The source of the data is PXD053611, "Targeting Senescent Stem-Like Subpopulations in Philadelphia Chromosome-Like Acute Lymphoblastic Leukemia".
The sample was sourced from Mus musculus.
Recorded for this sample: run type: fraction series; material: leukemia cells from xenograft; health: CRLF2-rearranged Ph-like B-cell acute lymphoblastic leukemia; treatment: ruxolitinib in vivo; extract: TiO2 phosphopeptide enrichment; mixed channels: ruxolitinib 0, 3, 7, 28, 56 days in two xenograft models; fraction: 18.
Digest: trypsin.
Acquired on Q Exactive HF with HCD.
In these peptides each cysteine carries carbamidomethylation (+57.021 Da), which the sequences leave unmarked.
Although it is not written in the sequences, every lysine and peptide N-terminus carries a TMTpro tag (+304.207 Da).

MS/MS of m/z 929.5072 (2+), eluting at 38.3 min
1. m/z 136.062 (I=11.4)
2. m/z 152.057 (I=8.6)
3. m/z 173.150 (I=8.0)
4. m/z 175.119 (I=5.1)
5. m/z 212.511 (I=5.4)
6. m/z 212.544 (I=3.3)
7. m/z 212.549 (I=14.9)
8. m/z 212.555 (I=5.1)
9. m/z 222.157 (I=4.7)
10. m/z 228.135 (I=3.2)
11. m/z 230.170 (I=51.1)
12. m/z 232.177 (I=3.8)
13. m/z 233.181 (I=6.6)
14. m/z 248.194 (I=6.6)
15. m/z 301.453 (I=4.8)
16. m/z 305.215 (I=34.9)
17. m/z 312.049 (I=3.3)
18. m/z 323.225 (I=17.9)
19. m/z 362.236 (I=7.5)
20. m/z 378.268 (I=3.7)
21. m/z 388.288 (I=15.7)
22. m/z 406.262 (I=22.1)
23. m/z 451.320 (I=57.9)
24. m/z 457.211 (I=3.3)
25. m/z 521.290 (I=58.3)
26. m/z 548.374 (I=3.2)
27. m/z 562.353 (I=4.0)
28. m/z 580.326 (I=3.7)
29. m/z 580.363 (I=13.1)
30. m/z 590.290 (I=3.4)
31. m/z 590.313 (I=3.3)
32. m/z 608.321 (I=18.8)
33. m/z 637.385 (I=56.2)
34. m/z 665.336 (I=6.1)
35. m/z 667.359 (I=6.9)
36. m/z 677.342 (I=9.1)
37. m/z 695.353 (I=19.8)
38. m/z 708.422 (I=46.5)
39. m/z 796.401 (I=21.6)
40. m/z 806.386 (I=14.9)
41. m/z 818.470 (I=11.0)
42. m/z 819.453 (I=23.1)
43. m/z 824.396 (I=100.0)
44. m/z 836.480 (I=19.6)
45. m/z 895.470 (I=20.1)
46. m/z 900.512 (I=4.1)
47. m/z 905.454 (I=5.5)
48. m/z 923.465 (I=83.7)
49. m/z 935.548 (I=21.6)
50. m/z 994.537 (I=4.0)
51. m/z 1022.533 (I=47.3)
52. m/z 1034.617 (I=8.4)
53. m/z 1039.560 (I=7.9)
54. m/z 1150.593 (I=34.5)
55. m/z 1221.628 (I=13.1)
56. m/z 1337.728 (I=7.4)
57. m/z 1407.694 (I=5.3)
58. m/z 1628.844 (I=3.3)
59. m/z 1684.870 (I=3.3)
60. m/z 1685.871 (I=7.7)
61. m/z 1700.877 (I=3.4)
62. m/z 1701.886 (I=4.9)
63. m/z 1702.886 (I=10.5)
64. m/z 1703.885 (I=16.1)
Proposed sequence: TDSSEVVQAGEK
Match probability: 99%
Formula: C66[13C]14H134N16[15N]4O29 | Calculated mass: 1856.9977 Da | Observed mass: 1857.000 Da
Peak identities: int. VQ at 228.135, intact tag at 305.215, a1+ at 378.268, b1+ at 406.262, y1+ at 451.320, b2+ at 521.290, y2-H2O+ at 562.353, a3+ at 580.326, y2+ at 580.363, b3-H2O+ at 590.313, b3+ at 608.321, y3+ at 637.385, a4+ at 667.359, b4-H2O+ at 677.342, b4+ at 695.353, y4+ at 708.422, a5+ at 796.401, b5-H2O+ at 806.386, y5-H2O+ at 818.470, y5-NH3+ at 819.453, b5+ at 824.396, y5+ at 836.480, a6+ at 895.470, b6-H2O+ at 905.454, b6+ at 923.465, y6+ at 935.548, a7+ at 994.537, b7+ at 1022.533, y7+ at 1034.617, b8+ at 1150.593, b9+ at 1221.628, y10+ at 1337.728, b11+ at 1407.694